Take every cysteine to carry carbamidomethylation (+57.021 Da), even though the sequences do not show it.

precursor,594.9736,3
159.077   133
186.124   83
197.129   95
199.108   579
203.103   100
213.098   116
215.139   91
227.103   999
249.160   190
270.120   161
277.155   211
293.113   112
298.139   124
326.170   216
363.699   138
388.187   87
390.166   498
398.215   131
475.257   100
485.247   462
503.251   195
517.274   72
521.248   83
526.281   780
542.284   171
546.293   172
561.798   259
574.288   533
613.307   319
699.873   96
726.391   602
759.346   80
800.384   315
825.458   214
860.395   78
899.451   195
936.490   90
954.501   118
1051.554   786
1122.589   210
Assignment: GTPEYLAPEVIQSKGHG
Match probability: 99%
Other possibilities: none
Monoisotopic mass: 1781.8948 Da
Error: +2.3 ppm
Matched intensity: 86%
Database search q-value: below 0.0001
Protein: cAMP-dependent protein kinase catalytic subunit PRKX (Prkx, Q922R0)
Location: 203-219
Organism: Mus musculus
Peaks accounted for: 213.098 is y2, 270.120 is y3, 398.215 is y4, 485.247 is y5, 613.307 is y6, 726.391 is y7, 363.699 is y7++, 825.458 is y8, 954.501 is y9, 1051.554 is y10, 526.281 is y10++, 1122.589 is y11, 561.798 is y11++, 699.873 is y13++, 542.284 is y15+++, 159.077 is b2, 936.490 is y9-H2O, 517.274 is y10-H2O++, 186.124 is int(KG), 199.108 is int(TP), 227.103 is int(PE), 249.160 is int(YL-CO), 277.155 is int(YL), 293.113 is int(EY), 298.139 is int(APE), 326.170 is int(PEV), 390.166 is int(PEY), 503.251 is int(PEYL), 574.288 is int(PEYLA)

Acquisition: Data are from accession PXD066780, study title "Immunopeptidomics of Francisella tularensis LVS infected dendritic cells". The peptides under study were measured in the absence of a protease digestion step. Instrument of acquisition: Q Exactive.